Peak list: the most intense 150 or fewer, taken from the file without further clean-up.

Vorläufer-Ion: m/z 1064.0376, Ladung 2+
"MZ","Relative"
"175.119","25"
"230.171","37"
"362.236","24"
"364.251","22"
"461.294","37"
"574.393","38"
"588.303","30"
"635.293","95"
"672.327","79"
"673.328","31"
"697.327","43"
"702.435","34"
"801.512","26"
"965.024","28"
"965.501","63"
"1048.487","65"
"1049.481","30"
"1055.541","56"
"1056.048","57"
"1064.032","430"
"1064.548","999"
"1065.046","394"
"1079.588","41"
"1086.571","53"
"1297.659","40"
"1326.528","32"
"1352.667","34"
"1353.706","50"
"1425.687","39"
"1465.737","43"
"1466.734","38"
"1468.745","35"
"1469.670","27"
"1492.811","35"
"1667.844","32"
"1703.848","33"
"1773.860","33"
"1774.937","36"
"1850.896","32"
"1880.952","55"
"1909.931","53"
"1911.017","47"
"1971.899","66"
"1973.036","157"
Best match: (+304.21)-GVIQVYDLGQDGQGMSR
P(correct): 90%
Modifications: a TMTpro tag on the N-terminus; Calculated mass: 2126.0751 Da; Precursor error: -6.8 ppm; Cleavages seen: 7 of 16; Taxon: Homo sapiens; Order not fixed by the main ion series: V2-I3, Y6-D7, L8-D11, G12-S16
Annotated peaks:
- 175.119: y1+
- 362.236: b1+
- 574.393: b3+
- 635.293: y6+
- 702.435: b4+
- 801.512: b5+
- 1048.487: y10+
- 1055.541: prec-NH3++
- 1056.048: prec-NH3++ iso1
- 1079.588: b7+
- 1492.811: b11+

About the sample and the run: Organisms in this study: Homo sapiens and Bos taurus. Sample details: strain: Expi293; material: cell line tryptic peptides; treatment: Tris quench. Proteins were digested with trypsin. Instrument: Orbitrap Ascend, HCD.